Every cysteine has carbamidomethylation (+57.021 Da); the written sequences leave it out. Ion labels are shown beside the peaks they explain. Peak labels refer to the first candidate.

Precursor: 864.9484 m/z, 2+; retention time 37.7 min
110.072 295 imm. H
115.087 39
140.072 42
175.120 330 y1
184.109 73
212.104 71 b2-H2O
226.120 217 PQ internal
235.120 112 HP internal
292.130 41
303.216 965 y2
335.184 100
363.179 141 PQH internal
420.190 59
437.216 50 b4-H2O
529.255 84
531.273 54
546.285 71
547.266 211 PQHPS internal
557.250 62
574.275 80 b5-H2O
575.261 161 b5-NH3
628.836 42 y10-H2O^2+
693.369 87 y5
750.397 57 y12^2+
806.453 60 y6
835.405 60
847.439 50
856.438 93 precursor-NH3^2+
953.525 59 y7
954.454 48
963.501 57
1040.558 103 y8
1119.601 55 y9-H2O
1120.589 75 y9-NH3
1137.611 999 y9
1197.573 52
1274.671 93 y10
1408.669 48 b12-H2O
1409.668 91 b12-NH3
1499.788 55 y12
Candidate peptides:
#1 QTPQHPSFLFQDKR (confidence 99%)
Precursor error: +4.6 ppm
Cleavages seen: 9 of 13
Source protein: Galectin-3-binding protein (LGALS3BP, Q08380)
Protein positions: 462-475
Species: Homo sapiens
Neutral mass: 1727.882 Da
Order not shown by the fragments: Q1-T2, P3-Q4, F10-D12

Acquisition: Organism(s): Homo sapiens. The method of fragmentation was HCD.